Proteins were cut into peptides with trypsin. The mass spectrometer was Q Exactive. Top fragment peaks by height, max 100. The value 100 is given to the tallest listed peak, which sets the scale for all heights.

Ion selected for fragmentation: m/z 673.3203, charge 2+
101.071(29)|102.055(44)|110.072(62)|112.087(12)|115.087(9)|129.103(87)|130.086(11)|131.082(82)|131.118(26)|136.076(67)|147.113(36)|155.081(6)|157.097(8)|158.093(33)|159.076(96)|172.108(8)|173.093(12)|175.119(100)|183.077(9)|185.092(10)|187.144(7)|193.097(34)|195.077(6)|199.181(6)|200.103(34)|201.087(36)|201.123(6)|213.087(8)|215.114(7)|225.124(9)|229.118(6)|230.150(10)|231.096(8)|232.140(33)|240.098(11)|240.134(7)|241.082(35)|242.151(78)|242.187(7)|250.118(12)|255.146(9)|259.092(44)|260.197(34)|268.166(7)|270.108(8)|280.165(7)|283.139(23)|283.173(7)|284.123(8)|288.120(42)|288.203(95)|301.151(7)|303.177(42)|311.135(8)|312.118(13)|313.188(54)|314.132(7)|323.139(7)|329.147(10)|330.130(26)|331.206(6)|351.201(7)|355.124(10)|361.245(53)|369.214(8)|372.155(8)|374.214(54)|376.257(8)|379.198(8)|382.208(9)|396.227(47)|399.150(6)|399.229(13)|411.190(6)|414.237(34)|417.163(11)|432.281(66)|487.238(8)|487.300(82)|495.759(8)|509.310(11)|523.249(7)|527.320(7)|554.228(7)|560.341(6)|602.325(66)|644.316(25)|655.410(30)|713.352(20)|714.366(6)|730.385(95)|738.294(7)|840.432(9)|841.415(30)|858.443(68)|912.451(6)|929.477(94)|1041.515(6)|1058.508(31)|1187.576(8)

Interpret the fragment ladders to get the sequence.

The precursor is at m/z 673.3203, its charge is 2+, and its neutral mass is 1344.626 Da.

y ladder as read from the C-terminus, with water plus a proton (19.018) as the base:
y1 175.119: +156.101 = R
y2 232.140: +57.021 = G
y3 303.177: +71.037 = A
y4 374.214: +71.037 = A
y5 487.300: +113.086 = L/I
y6 602.325: +115.025 = D
y7 730.385: +128.060 = Q
y8 858.443: +128.058 = Q
y9 929.477: +71.034 = A
y11 1187.576: +258.099 = possibly E + E
Remaining mass between the last y ion and MH+: 158.06 = tentatively A + S, or G + T, order unknown

Start at 1.007 (a proton) and follow the b series from the N-terminus:
b2 159.076: +158.069 = tentatively A + S, or G + T, order unknown
b3 288.120: +129.044 = E
b4 417.163: +129.043 = E

Reading, N- to C-terminus: [gap 158.069]EEAQQDLAAGR (unresolved stretches are given as masses). I and L are not distinguished.

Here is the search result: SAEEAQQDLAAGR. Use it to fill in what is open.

158.069 Da is SA, whose residues add up to 158.069.
Its calculated mass is 1344.627 Da, and the precursor gives 1344.626.

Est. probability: 99%
Fragment assignments: imm. Q (101.071), imm. E (102.055), imm. R-17 (112.087), a_2 (131.082), y_1-17 (158.093), b_2 (159.076), AQ-28 internal (172.108), AE-28 internal (173.093), y_1 (175.119), AE-18 internal (183.077), AQ internal (200.103), AE internal (201.087), DL-28 internal (201.123), y_2-17 (215.114), DL internal (229.118), EE-28 internal (231.096), y_2 (232.140), EE-18 internal (241.082), EE internal (259.092), b_3-18 (270.108), b_3 (288.120), y_3 (303.177), EAQ-18 internal (311.135), AEE-18 internal (312.118), LAAG internal (313.188), EAQ internal (329.147), AEE internal (330.130), y_4 (374.214), b_4-18 (399.150), b_4 (417.163), y_5 (487.300), y_6 (602.325), y_7-17 (713.352), y_7 (730.385), y_8-18 (840.432), y_8-17 (841.415), y_8 (858.443), y_9-17 (912.451), y_9 (929.477), y_11 (1187.576)